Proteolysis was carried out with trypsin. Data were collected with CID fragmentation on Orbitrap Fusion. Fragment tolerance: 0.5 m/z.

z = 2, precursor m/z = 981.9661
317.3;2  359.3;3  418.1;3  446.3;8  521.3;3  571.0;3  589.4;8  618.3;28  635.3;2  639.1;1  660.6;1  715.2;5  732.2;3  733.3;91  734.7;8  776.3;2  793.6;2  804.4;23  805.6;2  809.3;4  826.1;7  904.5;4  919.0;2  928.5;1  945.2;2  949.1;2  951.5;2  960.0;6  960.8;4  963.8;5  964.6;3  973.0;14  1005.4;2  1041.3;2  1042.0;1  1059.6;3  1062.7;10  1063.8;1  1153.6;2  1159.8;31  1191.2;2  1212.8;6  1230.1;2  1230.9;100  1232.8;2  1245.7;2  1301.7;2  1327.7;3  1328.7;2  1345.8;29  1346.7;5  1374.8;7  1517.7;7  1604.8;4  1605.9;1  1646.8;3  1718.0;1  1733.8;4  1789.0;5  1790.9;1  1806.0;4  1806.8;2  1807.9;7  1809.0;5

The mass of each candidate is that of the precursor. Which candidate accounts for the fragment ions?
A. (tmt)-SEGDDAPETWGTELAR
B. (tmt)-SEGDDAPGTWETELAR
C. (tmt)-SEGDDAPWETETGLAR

Answer: B
Matched b and y ions by option: 17 for A, 21 for B and 15 for C.

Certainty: confident, 99%
Identified fragments:
y3	359.3
b2	446.3
y5	589.4
b4	618.3
b5-H2O	715.2
b5	733.3
b6	804.4
y7	904.5
prec-H2O²⁺	973.0
b9	1059.6
y9	1062.7
y9 13C	1063.8
y10	1159.8
y11-H2O	1212.8
y11	1230.9
b10	1245.7
y12-H2O	1327.7
y12	1345.8
b11	1374.8
y14	1517.7
b13	1604.8
b13 13C	1605.9
y15	1646.8
b14	1718.0
b15	1789.0